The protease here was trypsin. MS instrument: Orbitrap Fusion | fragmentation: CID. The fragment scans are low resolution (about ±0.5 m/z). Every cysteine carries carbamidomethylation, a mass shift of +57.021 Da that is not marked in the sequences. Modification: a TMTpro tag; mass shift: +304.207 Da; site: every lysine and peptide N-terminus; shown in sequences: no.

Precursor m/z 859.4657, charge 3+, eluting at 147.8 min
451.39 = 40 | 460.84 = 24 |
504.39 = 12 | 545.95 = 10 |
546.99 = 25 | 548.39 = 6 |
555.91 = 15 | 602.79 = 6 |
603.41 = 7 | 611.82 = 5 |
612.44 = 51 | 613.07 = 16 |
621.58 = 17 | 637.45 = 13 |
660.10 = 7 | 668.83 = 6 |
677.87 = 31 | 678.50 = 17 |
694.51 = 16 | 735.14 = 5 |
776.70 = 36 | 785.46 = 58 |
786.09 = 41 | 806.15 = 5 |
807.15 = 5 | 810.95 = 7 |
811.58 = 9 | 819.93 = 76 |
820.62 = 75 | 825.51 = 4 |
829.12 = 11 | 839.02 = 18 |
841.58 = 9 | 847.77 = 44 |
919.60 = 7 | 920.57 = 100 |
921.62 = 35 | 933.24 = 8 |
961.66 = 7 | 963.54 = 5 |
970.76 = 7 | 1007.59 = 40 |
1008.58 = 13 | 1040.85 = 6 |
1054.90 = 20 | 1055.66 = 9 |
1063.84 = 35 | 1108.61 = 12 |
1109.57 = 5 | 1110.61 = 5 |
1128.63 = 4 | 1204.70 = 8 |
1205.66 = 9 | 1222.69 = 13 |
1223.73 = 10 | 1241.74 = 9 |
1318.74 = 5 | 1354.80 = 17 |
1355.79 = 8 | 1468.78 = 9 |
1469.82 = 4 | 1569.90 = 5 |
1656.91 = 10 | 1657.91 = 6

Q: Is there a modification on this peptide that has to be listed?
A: No, there is none to report.

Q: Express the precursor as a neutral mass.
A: 2575.375 Da, obtained as 3 × (m/z − 1.00728).

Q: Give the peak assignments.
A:
451.39 → y1
637.45 → y2
694.51 → y3
920.57 → y5
460.84 → y5²⁺
1007.59 → y6
504.39 → y6²⁺
1108.61 → y7
1222.69 → y8
611.82 → y8²⁺
678.50 → b3
825.51 → b4
1128.63 → b7
1241.74 → b8
621.58 → b8²⁺
1354.80 → b9
677.87 → b9²⁺
1468.78 → b10
735.14 → b10²⁺
1569.90 → b11
785.46 → b11²⁺
1656.91 → b12
829.12 → b12²⁺
970.76 → b15²⁺
1063.84 → b16²⁺
1204.70 → y8-H2O
1205.66 → y8-NH3
602.79 → y8-H2O²⁺
1318.74 → y9-NH3
776.70 → b11-H2O²⁺
819.93 → b12-H2O²⁺
933.24 → b14-H2O²⁺
961.66 → b15-H2O²⁺
921.62 → y5 M+1
1008.58 → y6 M+1
1109.57 → y7 M+1
1355.79 → b9 M+1
1469.82 → b10 M+1
1657.91 → b12 M+1

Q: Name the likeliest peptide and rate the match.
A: IMEFTTTLLNTSPEGWK (firm, 99%)